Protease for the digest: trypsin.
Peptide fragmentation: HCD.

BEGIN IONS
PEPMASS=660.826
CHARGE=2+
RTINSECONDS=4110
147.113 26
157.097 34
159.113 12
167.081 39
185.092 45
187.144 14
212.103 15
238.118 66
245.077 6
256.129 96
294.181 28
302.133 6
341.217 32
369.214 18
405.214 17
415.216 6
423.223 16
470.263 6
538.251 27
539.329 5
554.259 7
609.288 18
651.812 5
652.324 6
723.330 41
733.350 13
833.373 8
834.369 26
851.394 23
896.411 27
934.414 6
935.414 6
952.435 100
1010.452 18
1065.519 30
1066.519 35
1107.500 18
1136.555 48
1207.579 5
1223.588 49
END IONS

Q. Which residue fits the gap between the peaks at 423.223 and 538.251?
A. The gap is 115.028, which matches aspartate (D), residue mass 115.027.

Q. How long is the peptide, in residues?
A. Length: 12 residues.

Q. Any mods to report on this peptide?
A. The answer is no.

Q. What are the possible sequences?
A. PSALTQNADEFK
How sure: almost certain, 99%
Other candidates: none

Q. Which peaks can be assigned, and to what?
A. 147.113 -> y1; 157.097 -> a2; 167.081 -> b2-H2O; 185.092 -> b2; 238.118 -> b3-H2O; 245.077 -> internal DE; 256.129 -> b3; 294.181 -> y2; 341.217 -> a4; 369.214 -> b4; 405.214 -> y3-H2O; 423.223 -> y3; 470.263 -> b5; 538.251 -> y4; 609.288 -> y5; 723.330 -> y6; 833.373 -> y7-H2O; 834.369 -> y7-NH3; 851.394 -> y7; 935.414 -> y8-NH3; 952.435 -> y8; 1065.519 -> y9; 1066.519 -> y9 13C; 1136.555 -> y10; 1223.588 -> y11

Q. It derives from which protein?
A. DUF2066 domain-containing protein (Bd2077, Q6MLD5, Bdellovibrio bacteriovorus), residues 93 to 104.